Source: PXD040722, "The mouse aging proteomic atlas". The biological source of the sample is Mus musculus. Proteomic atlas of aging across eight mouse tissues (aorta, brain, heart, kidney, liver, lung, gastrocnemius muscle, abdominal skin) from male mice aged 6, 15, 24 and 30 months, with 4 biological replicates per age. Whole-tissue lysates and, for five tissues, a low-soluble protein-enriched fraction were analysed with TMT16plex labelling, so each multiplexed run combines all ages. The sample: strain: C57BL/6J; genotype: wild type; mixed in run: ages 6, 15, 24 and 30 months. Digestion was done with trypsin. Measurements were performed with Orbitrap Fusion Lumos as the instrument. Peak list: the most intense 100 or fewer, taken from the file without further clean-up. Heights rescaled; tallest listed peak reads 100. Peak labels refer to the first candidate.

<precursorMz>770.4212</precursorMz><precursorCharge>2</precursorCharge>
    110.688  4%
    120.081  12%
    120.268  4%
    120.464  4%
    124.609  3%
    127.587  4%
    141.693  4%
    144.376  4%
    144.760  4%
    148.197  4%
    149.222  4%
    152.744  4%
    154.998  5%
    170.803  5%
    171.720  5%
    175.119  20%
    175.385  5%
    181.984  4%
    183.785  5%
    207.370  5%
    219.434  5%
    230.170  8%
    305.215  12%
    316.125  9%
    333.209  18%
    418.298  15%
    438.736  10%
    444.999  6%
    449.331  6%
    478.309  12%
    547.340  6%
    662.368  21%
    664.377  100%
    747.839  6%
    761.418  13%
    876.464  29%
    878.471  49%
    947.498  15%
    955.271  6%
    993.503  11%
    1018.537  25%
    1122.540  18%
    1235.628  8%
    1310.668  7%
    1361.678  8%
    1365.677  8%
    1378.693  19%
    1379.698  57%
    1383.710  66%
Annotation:
  175.12 y1
  664.38 y6
  878.47 y8
  993.50 y9
  1122.54 y10
  418.30 b1
  547.34 b2
  662.37 b3
  876.46 b5
  947.50 b6
  1018.54 b7
  761.42 precursor-H2O++
  120.08 F immonium
  305.22 whole tag
Leading candidate: [TMTpro]-LEDVDAAFLSR, probability 99%
Calculated monoisotopic mass: 1538.8265 Da
Explained intensity: 51%
Backbone bonds with an ion: 7 of 10
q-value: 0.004
Organism: Mus musculus
Termini: one end was not made by the enzyme
Residues the ladder does not order: V4-D5, F8-S10